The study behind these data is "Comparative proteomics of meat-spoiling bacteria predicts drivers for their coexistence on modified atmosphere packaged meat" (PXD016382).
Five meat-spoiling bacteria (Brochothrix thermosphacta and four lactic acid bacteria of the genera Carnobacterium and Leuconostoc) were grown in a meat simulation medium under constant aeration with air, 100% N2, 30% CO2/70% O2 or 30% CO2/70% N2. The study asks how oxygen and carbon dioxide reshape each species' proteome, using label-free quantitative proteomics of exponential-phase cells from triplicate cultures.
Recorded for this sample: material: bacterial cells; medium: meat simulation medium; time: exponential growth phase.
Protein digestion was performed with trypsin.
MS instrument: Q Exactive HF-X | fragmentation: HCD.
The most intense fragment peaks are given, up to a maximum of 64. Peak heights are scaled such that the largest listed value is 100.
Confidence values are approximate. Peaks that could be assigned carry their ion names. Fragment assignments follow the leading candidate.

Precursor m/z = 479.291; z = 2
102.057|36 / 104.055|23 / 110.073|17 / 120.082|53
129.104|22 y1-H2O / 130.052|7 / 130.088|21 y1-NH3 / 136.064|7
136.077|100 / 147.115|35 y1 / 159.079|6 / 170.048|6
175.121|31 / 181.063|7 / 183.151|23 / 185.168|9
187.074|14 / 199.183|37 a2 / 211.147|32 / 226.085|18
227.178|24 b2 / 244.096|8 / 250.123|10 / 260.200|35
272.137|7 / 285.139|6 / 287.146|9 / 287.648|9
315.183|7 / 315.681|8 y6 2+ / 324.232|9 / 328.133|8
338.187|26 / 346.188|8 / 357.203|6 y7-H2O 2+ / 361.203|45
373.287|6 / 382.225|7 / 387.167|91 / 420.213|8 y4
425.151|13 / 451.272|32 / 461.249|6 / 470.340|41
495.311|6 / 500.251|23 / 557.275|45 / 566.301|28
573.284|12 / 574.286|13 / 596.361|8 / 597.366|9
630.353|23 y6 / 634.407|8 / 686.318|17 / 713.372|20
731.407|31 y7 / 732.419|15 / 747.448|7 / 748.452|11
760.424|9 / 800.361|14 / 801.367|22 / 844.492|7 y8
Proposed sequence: ILTPLSADK
Chance of being right: 0.99
Elemental formula: C43H76N10O14
Theoretical neutral mass: 956.5542 Da
Intensity explained: 18%
Bond coverage: 5 of 8
Measured neutral mass: 956.567 Da
Stretches of unproven order: P4-L5, S6-D8
Probably mixed in: RDDLGENYPIIK/3 at m/z 478.26, with 260.200: y2 | 272.137: b2 | 373.287: y3 | 387.167: b3 | 470.340: y4 | 500.251: b4 | 557.275: b5 | 686.318: b6 | 747.448: y6 | 800.361: b7